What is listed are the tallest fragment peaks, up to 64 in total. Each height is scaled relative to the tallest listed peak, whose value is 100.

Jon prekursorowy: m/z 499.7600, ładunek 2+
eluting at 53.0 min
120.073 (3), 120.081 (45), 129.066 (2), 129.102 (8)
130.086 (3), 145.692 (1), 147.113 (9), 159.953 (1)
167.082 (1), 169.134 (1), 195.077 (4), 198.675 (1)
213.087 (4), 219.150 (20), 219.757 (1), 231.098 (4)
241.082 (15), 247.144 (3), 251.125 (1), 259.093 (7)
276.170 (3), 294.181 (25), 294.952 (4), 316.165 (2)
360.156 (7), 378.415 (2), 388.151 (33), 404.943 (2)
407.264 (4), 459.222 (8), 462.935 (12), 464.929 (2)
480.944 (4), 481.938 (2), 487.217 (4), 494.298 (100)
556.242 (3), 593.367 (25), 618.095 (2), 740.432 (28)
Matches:
- EEFVSIFK 90%
Modifications: none
Elemental formula: C48H71N9O14
Calculated mass: 997.5120 Da
Intensity explained: 83%
Stretches of unproven order: none
Labelled peaks: 120.081 = Imm-F, 129.102 = y1-H2O+, 130.086 = y1-NH3+, 147.113 = y1+, 219.150 = internal FV-CO, 231.098 = a2+, 241.082 = b2-H2O+, 247.144 = internal FV, 259.093 = b2+, 276.170 = y2-H2O+, 294.181 = y2+, 388.151 = b3-H2O+, 407.264 = y3+, 487.217 = b4-H2O+, 494.298 = y4+, 593.367 = y5+, 740.432 = y6+

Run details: The sample originates from Homo sapiens. Fragmentation mode: HCD.